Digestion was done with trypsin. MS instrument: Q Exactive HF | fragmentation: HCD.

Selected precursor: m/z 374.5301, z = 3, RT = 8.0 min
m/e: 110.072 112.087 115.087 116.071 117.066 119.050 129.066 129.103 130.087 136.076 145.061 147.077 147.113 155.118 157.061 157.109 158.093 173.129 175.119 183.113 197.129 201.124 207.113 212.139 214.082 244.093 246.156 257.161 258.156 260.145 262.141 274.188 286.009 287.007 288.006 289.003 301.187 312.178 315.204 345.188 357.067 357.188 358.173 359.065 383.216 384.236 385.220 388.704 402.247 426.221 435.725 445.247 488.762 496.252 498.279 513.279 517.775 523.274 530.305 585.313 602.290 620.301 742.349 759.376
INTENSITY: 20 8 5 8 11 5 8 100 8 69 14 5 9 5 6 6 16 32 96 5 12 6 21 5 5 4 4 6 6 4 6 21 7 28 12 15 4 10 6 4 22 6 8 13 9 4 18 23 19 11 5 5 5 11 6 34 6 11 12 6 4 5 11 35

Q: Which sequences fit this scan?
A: AYKGGDQQVR
Certainty: 0.99

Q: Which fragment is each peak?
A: 175.119 y1; 136.076 Y immonium; 759.376 y7; 513.279 y4-NH3; 207.113 a2; 274.188 y2; 402.247 y3; 385.220 y3-NH3; 158.093 y1-NH3; 530.305 y4; 742.349 y7-NH3; 112.087 R-NH3 immonium; 358.173 internal KGGD; 157.109 y1-H2O; 257.161 y2-NH3; 435.725 y8-NH3 2+; 244.093 internal DQ; 345.188 b3-H2O; 384.236 y3-H2O

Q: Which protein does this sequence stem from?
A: Branched-chain-amino-acid aminotransferase, mitochondrial (Bcat2, O35855), residues 108 to 117 (not unique: other genes encoding it, 1).

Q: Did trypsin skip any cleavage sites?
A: Yes: after K3 (1 in all).